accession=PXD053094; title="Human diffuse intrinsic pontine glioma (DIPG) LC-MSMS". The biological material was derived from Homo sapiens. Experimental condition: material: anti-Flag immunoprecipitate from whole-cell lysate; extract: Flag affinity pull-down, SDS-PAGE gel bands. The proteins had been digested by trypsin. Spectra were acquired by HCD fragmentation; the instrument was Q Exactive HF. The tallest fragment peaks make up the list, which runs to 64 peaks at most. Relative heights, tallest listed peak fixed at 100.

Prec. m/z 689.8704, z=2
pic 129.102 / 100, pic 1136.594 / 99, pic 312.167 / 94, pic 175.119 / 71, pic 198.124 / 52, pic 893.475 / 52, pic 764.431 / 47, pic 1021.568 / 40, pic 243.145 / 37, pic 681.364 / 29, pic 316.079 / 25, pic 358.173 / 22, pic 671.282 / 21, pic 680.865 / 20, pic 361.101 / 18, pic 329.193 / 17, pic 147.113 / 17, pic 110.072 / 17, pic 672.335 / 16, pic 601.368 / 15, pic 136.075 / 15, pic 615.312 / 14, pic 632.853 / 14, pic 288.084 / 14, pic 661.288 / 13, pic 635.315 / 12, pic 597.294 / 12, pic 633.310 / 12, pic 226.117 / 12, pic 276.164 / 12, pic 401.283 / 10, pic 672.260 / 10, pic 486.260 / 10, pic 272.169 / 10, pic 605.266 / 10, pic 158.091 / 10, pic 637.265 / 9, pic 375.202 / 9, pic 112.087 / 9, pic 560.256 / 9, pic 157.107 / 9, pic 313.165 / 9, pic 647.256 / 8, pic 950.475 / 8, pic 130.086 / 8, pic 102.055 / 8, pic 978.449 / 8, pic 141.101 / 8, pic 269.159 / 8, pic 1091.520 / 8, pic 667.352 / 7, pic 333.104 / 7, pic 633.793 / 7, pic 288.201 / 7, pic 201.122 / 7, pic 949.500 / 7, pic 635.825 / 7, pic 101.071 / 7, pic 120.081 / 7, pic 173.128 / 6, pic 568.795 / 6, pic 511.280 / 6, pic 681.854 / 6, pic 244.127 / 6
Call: [+57.0215]-GKDKEYAEIIR (strong, 85%)
PTMs: carbamidomethylation on the N-terminus
Chemical formula: C60H99N17O20
Calculated monoisotopic mass: 1377.7252 Da
Share of listed intensity explained: 49%
Backbone bonds with an ion: 9 of 10
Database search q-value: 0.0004
From protein: Ubiquitin-conjugating enzyme E2 R2 (UBE2R2, Q712K3)
Protein positions: 156-166
Order taken from the database: A7-E8
Peak assignments: immonium E (102.055); immonium R-NH3 (112.087); immonium Y (136.075); y1-H2O (157.107); y1-NH3 (158.091); y1 (175.119); b2-NH3 (226.117); b2 (243.145); KD internal (244.127); y2 (288.201); b3 (358.173); y3 (401.283); b4 (486.260); y8++ (511.280); y9++ (568.795); b5-H2O (597.294); y5 (601.368); b5 (615.312); y10++ (632.853); precursor-H2O++ (680.865); precursor-NH3++ (681.364); y6 (764.431); y7 (893.475); b8 (978.449); y8 (1021.568); b9 (1091.520); y9 (1136.594)